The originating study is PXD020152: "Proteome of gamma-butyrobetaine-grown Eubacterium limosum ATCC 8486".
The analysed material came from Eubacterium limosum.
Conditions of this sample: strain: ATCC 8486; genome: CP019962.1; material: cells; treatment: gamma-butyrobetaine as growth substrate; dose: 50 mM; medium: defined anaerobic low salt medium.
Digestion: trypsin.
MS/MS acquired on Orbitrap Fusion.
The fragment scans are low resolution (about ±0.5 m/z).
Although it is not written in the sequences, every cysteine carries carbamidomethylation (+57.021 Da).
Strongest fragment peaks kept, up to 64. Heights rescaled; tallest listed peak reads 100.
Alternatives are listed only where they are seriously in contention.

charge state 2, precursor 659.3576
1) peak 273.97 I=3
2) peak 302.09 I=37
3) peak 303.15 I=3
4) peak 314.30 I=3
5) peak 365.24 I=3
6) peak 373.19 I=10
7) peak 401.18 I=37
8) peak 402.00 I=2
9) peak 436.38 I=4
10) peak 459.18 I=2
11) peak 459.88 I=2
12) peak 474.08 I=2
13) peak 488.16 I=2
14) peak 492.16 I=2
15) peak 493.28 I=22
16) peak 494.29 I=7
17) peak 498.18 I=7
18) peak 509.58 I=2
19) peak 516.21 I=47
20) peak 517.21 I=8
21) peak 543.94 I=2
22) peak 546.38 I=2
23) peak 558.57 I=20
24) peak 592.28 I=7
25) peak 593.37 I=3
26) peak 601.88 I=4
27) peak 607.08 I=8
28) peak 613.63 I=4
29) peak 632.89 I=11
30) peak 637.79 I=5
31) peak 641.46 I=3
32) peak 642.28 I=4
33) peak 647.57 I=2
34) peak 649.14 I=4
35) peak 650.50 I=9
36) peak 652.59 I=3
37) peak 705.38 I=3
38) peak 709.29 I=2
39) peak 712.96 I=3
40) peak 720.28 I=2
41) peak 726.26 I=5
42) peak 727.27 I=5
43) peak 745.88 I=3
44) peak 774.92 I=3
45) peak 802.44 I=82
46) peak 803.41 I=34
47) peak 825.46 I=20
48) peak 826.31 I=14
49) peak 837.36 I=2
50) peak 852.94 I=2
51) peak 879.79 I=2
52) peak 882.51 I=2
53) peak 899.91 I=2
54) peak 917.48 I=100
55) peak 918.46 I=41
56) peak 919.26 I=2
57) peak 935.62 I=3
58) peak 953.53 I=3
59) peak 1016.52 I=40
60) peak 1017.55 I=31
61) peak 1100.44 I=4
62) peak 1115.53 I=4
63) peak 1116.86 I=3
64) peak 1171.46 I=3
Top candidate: SDVVDPLVGAFAK (confident)
Formula: C60H96N14O19 | Monoisotopic mass: 1316.6976 Da | Error: +2.3 ppm | Matched intensity: 86% | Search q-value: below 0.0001 | Precursor neutral mass: 1316.701 Da
Annotated peaks:
| m/z | ion |
|---|---|
| 302.09 | b3 |
| 365.24 | y3 |
| 373.19 | a4 |
| 401.18 | b4 |
| 402.00 | b4 iso1 |
| 488.16 | a5 |
| 493.28 | y5 |
| 494.29 | y5 iso1 |
| 498.18 | b5-H2O |
| 516.21 | b5 |
| 517.21 | b5 iso1 |
| 558.57 | y11 2+ |
| 592.28 | y6 |
| 593.37 | y6 iso1 |
| 607.08 | y12-H2O 2+ |
| 650.50 | prec-H2O 2+ |
| 705.38 | y7 |
| 726.26 | b7 |
| 802.44 | y8 |
| 803.41 | y8 iso1 |
| 825.46 | b8 |
| 826.31 | b8 iso1 |
| 882.51 | b9 |
| 917.48 | y9 |
| 918.46 | y9 iso1 |
| 953.53 | b10 |
| 1016.52 | y10 |
| 1017.55 | y10 iso1 |
| 1100.44 | b11 |
| 1115.53 | y11 |
| 1171.46 | b12 |